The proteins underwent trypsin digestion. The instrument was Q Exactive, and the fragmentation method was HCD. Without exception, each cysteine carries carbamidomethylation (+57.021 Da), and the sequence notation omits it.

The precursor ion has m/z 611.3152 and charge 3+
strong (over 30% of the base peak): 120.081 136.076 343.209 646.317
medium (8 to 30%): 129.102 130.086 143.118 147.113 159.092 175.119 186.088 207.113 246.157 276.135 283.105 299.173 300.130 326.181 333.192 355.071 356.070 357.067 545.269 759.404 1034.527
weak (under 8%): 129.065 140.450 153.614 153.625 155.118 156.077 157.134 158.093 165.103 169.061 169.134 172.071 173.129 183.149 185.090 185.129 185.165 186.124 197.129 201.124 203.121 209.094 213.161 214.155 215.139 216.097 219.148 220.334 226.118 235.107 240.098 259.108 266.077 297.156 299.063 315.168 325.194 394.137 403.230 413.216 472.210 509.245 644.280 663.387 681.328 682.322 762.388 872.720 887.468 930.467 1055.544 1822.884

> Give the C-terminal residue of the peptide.
Arginine (R)

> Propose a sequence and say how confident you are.
NGQIANTVFQITSDPAR [0.99]

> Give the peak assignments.
Imm-F = 120.081, y3 = 343.209, y6 = 646.317, y7 = 759.404, y1 = 175.119, b3 = 300.130, y3-NH3 = 326.181, y9 = 1034.527, y5 = 545.269, FQ internal = 276.135, b3-NH3 = 283.105, GQ internal = 186.088, GQI internal = 299.173, y2 = 246.157, TV-CO internal = 173.129, IT-H2O internal = 197.129, IA internal = 185.129, NTV-H2O internal = 297.156, b4 = 413.216, b7-H2O = 681.328, y8 = 887.468, TV internal = 201.124, IT internal = 215.139, b7-NH3 = 682.322, NT internal = 216.097, b2 = 172.071, NTV internal = 315.168, y1-NH3 = 158.093, IA-CO internal = 157.134

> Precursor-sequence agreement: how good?
Error +0.7 ppm vs. calculated m/z 611.3148.